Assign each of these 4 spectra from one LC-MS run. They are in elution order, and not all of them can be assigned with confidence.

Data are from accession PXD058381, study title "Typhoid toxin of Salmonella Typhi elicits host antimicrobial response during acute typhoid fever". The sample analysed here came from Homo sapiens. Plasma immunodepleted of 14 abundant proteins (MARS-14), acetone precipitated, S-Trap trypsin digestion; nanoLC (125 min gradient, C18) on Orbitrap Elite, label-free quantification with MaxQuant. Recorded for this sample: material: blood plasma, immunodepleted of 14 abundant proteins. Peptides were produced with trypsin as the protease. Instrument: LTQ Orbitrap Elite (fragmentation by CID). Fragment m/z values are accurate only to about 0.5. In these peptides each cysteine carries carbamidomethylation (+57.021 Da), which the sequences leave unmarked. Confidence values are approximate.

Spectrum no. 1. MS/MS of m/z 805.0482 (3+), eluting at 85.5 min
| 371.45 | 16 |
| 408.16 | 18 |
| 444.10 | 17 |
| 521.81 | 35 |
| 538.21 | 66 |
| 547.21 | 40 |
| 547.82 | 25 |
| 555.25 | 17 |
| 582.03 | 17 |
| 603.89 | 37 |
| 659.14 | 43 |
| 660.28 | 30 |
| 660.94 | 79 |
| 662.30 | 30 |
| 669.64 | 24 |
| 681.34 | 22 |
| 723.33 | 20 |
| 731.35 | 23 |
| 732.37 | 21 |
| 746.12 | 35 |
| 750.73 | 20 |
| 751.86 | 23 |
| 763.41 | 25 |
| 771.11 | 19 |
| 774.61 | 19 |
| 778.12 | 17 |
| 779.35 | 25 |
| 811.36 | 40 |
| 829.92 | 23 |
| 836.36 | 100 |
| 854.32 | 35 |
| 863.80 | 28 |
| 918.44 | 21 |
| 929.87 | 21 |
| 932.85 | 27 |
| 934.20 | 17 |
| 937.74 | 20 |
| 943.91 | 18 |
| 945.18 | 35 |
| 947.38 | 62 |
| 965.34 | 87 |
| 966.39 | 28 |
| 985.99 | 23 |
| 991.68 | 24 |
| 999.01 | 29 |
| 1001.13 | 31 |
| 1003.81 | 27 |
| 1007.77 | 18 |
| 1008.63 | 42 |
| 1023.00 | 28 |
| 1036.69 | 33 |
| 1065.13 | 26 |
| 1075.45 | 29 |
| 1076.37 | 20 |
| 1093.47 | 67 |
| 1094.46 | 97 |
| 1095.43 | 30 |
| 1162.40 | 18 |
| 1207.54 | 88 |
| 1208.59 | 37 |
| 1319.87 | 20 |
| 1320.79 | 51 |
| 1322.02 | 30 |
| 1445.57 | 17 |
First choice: VSVLCQEN(deam)YLIQEGEEITCK
Reliability: weak, 50%
Lower-ranked matches: VSVLCQENYLIQ(deam)EGEEITCK, very weak, 20%; VSVLCQ(deam)ENYLIQEGEEITCK, very weak, 15%
Source protein: Complement factor H (CFH, P08603)
Residues: 835-854
Assigned peaks (first sequence):
| 371.45 | 16 | = n/a
| 408.16 | 18 | = y3
| 444.10 | 17 | = n/a
| 521.81 | 35 | = n/a
| 538.21 | 66 | = n/a
| 547.21 | 40 | = y9++
| 547.82 | 25 | = n/a
| 555.25 | 17 | = n/a
| 582.03 | 17 | = n/a
| 603.89 | 37 | = y10++
| 659.14 | 43 | = n/a
| 660.28 | 30 | = n/a
| 660.94 | 79 | = b11++
| 662.30 | 30 | = n/a
| 669.64 | 24 | = n/a
| 681.34 | 22 | = n/a
| 723.33 | 20 | = n/a
| 731.35 | 23 | = n/a
| 732.37 | 21 | = n/a
| 746.12 | 35 | = n/a
| 750.73 | 20 | = n/a
| 751.86 | 23 | = n/a
| 763.41 | 25 | = n/a
| 771.11 | 19 | = n/a
| 774.61 | 19 | = n/a
| 778.12 | 17 | = n/a
| 779.35 | 25 | = y6
| 811.36 | 40 | = n/a
| 829.92 | 23 | = n/a
| 836.36 | 100 | = y7
| 854.32 | 35 | = n/a
| 863.80 | 28 | = y14++
| 918.44 | 21 | = n/a
| 929.87 | 21 | = n/a
| 932.85 | 27 | = n/a
| 934.20 | 17 | = n/a
| 937.74 | 20 | = n/a
| 943.91 | 18 | = n/a
| 945.18 | 35 | = n/a
| 947.38 | 62 | = b16++ or y8-H2O
| 965.34 | 87 | = y8
| 966.39 | 28 | = y8 isotope
| 985.99 | 23 | = n/a
| 991.68 | 24 | = n/a
| 999.01 | 29 | = y16-H2O++
| 1001.13 | 31 | = n/a
| 1003.81 | 27 | = n/a
| 1007.77 | 18 | = y16++
| 1008.63 | 42 | = n/a
| 1023.00 | 28 | = n/a
| 1036.69 | 33 | = n/a
| 1065.13 | 26 | = n/a
| 1075.45 | 29 | = y9-H2O
| 1076.37 | 20 | = y9-H2O isotope
| 1093.47 | 67 | = y9
| 1094.46 | 97 | = b9
| 1095.43 | 30 | = b9 isotope
| 1162.40 | 18 | = n/a
| 1207.54 | 88 | = b10
| 1208.59 | 37 | = b10 isotope
| 1319.87 | 20 | = n/a
| 1320.79 | 51 | = n/a
| 1322.02 | 30 | = n/a
| 1445.57 | 17 | = n/a

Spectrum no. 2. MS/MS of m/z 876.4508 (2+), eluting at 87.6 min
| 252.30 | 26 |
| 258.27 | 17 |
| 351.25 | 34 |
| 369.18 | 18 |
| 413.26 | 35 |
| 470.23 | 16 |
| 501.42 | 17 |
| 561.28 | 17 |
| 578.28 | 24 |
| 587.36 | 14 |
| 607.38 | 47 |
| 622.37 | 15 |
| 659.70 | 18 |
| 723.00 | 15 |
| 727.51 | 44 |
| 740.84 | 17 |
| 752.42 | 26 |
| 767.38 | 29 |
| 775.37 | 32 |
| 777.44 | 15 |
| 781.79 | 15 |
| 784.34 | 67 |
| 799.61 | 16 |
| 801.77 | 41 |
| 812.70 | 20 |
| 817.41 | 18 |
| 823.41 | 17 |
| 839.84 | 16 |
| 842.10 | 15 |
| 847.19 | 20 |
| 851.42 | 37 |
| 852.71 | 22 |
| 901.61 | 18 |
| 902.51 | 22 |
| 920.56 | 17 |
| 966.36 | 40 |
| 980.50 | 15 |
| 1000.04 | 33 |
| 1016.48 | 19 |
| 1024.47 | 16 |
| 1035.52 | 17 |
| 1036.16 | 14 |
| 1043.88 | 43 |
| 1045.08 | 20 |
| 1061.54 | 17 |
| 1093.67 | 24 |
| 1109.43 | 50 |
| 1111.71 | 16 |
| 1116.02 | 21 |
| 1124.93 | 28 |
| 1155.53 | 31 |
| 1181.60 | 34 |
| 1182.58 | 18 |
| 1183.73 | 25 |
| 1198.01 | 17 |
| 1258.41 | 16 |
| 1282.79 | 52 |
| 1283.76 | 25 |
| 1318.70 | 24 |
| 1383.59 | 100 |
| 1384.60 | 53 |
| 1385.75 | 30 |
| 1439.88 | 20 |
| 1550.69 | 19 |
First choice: (fo)-IKVTTSQDMLSIMEK
Reliability: very weak, 35%
Lower-ranked matches: none
Assigned peaks:
| 252.30 | 26 | = b2-H2O
| 258.27 | 17 | = n/a
| 351.25 | 34 | = b3-H2O
| 369.18 | 18 | = b3
| 413.26 | 35 | = n/a
| 470.23 | 16 | = b4
| 501.42 | 17 | = n/a
| 561.28 | 17 | = n/a
| 578.28 | 24 | = n/a
| 587.36 | 14 | = n/a
| 607.38 | 47 | = y5
| 622.37 | 15 | = n/a
| 659.70 | 18 | = n/a
| 723.00 | 15 | = n/a
| 727.51 | 44 | = n/a
| 740.84 | 17 | = n/a
| 752.42 | 26 | = n/a
| 767.38 | 29 | = n/a
| 775.37 | 32 | = n/a
| 777.44 | 15 | = n/a
| 781.79 | 15 | = n/a
| 784.34 | 67 | = n/a
| 799.61 | 16 | = n/a
| 801.77 | 41 | = n/a
| 812.70 | 20 | = n/a
| 817.41 | 18 | = n/a
| 823.41 | 17 | = n/a
| 839.84 | 16 | = n/a
| 842.10 | 15 | = n/a
| 847.19 | 20 | = n/a
| 851.42 | 37 | = y7
| 852.71 | 22 | = n/a
| 901.61 | 18 | = b8
| 902.51 | 22 | = n/a
| 920.56 | 17 | = n/a
| 966.36 | 40 | = y8
| 980.50 | 15 | = n/a
| 1000.04 | 33 | = n/a
| 1016.48 | 19 | = n/a
| 1024.47 | 16 | = n/a
| 1035.52 | 17 | = n/a
| 1036.16 | 14 | = n/a
| 1043.88 | 43 | = n/a
| 1045.08 | 20 | = n/a
| 1061.54 | 17 | = n/a
| 1093.67 | 24 | = n/a
| 1109.43 | 50 | = n/a
| 1111.71 | 16 | = n/a
| 1116.02 | 21 | = n/a
| 1124.93 | 28 | = n/a
| 1155.53 | 31 | = n/a
| 1181.60 | 34 | = y10
| 1182.58 | 18 | = y10 isotope
| 1183.73 | 25 | = n/a
| 1198.01 | 17 | = n/a
| 1258.41 | 16 | = n/a
| 1282.79 | 52 | = y11
| 1283.76 | 25 | = y11 isotope
| 1318.70 | 24 | = n/a
| 1383.59 | 100 | = y12
| 1384.60 | 53 | = y12 isotope
| 1385.75 | 30 | = n/a
| 1439.88 | 20 | = n/a
| 1550.69 | 19 | = n/a

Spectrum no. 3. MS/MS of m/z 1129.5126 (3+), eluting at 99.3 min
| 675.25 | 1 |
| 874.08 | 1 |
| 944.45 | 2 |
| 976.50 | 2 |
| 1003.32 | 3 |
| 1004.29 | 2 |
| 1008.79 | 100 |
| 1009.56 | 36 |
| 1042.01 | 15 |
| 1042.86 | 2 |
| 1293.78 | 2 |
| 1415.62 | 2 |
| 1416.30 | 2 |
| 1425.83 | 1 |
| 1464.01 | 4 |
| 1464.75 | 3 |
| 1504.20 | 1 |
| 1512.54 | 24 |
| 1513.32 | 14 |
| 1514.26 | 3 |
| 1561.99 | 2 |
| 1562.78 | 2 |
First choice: TYVPPPFSQDLFTFHADMCQSQNEELQ(deam)R
Reliability: very weak, 25%
Lower-ranked matches: TYVPPPFSQDLFTFHADMCQSQN(deam)EELQR, very weak, 15%; TYVPPPFSQDLFTFHADMCQ(deam)SQNEELQR, very weak, 5%; TYVPPPFSQDLFTFHADMCQSQ(deam)NEELQR, very weak, 5%
Assigned peaks (first sequence):
| 675.25 | 1 | = n/a
| 874.08 | 1 | = n/a
| 944.45 | 2 | = n/a
| 976.50 | 2 | = y24+++
| 1003.32 | 3 | = n/a
| 1004.29 | 2 | = n/a
| 1008.79 | 100 | = y25+++
| 1009.56 | 36 | = n/a
| 1042.01 | 15 | = n/a
| 1042.86 | 2 | = n/a
| 1293.78 | 2 | = n/a
| 1415.62 | 2 | = n/a
| 1416.30 | 2 | = n/a
| 1425.83 | 1 | = n/a
| 1464.01 | 4 | = y24++
| 1464.75 | 3 | = n/a
| 1504.20 | 1 | = n/a
| 1512.54 | 24 | = y25++
| 1513.32 | 14 | = n/a
| 1514.26 | 3 | = n/a
| 1561.99 | 2 | = n/a
| 1562.78 | 2 | = n/a

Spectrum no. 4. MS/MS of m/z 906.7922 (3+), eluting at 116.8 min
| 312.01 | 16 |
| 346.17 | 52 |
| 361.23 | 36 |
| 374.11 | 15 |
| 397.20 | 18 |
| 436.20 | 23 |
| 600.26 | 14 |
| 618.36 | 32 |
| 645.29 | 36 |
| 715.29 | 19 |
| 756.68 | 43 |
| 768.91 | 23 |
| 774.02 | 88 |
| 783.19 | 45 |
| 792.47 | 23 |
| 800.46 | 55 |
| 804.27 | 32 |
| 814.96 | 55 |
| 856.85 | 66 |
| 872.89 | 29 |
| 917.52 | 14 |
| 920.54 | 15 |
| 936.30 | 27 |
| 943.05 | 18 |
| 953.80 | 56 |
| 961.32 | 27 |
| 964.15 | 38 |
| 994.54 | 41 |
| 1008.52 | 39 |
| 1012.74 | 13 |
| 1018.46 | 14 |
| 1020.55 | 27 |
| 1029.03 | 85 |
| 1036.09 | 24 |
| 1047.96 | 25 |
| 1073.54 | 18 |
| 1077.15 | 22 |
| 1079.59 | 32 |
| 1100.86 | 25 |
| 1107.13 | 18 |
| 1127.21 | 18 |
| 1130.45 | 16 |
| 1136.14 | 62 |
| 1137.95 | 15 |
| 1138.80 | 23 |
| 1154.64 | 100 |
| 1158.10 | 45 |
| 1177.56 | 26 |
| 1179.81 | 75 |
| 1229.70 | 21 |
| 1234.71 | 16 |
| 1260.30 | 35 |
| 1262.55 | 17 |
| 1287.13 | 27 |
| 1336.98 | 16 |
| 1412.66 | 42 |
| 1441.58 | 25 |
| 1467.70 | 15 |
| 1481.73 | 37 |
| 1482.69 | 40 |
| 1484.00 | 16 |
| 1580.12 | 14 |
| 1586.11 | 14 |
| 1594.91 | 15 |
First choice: (fo)-LKHELTDEELQSLFTNFANVVDK
Reliability: very weak, 35%
Lower-ranked matches: none
Assigned peaks:
| 312.01 | 16 | = n/a
| 346.17 | 52 | = n/a
| 361.23 | 36 | = y3
| 374.11 | 15 | = n/a
| 397.20 | 18 | = n/a
| 436.20 | 23 | = n/a
| 600.26 | 14 | = n/a
| 618.36 | 32 | = n/a
| 645.29 | 36 | = y6
| 715.29 | 19 | = n/a
| 756.68 | 43 | = n/a
| 768.91 | 23 | = n/a
| 774.02 | 88 | = b13-H2O++
| 783.19 | 45 | = b13++
| 792.47 | 23 | = y7
| 800.46 | 55 | = n/a
| 804.27 | 32 | = n/a
| 814.96 | 55 | = n/a
| 856.85 | 66 | = b14++
| 872.89 | 29 | = n/a
| 917.52 | 14 | = n/a
| 920.54 | 15 | = n/a
| 936.30 | 27 | = n/a
| 943.05 | 18 | = n/a
| 953.80 | 56 | = n/a
| 961.32 | 27 | = n/a
| 964.15 | 38 | = b16++
| 994.54 | 41 | = b8
| 1008.52 | 39 | = n/a
| 1012.74 | 13 | = n/a
| 1018.46 | 14 | = n/a
| 1020.55 | 27 | = n/a
| 1029.03 | 85 | = n/a
| 1036.09 | 24 | = n/a
| 1047.96 | 25 | = n/a
| 1073.54 | 18 | = n/a
| 1077.15 | 22 | = n/a
| 1079.59 | 32 | = n/a
| 1100.86 | 25 | = n/a
| 1107.13 | 18 | = n/a
| 1127.21 | 18 | = n/a
| 1130.45 | 16 | = b19++
| 1136.14 | 62 | = n/a
| 1137.95 | 15 | = n/a
| 1138.80 | 23 | = n/a
| 1154.64 | 100 | = y10
| 1158.10 | 45 | = n/a
| 1177.56 | 26 | = n/a
| 1179.81 | 75 | = b20++
| 1229.70 | 21 | = n/a
| 1234.71 | 16 | = n/a
| 1260.30 | 35 | = n/a
| 1262.55 | 17 | = n/a
| 1287.13 | 27 | = b22++
| 1336.98 | 16 | = n/a
| 1412.66 | 42 | = n/a
| 1441.58 | 25 | = n/a
| 1467.70 | 15 | = n/a
| 1481.73 | 37 | = n/a
| 1482.69 | 40 | = y13
| 1484.00 | 16 | = n/a
| 1580.12 | 14 | = n/a
| 1586.11 | 14 | = n/a
| 1594.91 | 15 | = n/a